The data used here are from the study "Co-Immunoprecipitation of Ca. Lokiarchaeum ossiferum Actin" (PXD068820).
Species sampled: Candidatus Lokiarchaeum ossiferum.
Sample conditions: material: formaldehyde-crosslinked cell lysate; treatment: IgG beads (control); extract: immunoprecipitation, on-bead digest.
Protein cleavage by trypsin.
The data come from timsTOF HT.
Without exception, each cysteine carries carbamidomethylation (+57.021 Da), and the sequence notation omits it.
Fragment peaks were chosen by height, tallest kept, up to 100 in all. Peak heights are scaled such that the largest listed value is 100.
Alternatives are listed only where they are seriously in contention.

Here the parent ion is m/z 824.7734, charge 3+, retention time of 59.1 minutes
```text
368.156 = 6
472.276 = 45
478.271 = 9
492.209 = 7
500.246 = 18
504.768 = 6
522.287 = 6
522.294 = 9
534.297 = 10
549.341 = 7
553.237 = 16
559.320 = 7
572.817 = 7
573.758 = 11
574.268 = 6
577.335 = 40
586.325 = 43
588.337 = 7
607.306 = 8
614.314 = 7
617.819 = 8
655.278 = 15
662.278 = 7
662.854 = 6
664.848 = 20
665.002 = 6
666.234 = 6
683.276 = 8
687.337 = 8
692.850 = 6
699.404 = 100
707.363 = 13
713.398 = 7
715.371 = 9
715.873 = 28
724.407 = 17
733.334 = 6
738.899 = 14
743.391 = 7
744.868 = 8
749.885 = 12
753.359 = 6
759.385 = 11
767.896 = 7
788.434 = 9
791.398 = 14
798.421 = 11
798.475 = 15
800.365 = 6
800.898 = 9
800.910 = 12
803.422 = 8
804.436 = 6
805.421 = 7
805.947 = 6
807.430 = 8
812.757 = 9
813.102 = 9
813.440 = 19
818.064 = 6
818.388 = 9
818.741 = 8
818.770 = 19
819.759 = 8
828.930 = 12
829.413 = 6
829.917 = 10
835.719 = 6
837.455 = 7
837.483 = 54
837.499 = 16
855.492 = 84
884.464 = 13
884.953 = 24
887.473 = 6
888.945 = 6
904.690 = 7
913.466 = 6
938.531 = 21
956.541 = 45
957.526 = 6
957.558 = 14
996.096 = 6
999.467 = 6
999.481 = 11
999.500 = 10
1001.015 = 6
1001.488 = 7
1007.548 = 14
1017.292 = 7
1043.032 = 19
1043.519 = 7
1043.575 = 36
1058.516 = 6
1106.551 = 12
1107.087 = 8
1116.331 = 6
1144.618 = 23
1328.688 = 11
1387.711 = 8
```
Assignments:
699.404	y6
855.492	y8
837.483	b7
956.541	y9
472.276	y4
586.325	y5
577.335	b5
1043.575	y10
1144.618	y11
938.531	b8
664.848	b11 2+
818.770	precursor-H2O 3+
724.407	b6
798.475	y7
707.363	b6-NH3
749.885	b13-H2O 2+
828.930	b15-H2O 2+
1328.688	b11
759.385	y14-NH3 2+
534.297	b9-H2O 2+
829.917	b15-NH3 2+ iso1
478.271	b4
715.371	b12 2+
800.898	b14-NH3 2+
1387.711	y13
767.896	y14 2+
572.817	y11 2+
492.209	int. TFNE
559.320	b5-H2O
549.341	a5
522.287	y10 2+
829.413	b15-NH3 2+
1001.015	b18 2+
887.473	b16 2+
Suggested sequence: KYSVVFITFNETSTGVLNPLDK 99%
PTMs: none | Chemical formula: C114H178N26O35 | Precursor error: +1.4 ppm | Matched intensity: 54% | Backbone bonds with an ion: 14 of 21 | From protein: 2-aminoethylphosphonate--pyruvate transaminase (NEF87_002045, A0ABY6HQH5) | Measured neutral mass: 2471.298 Da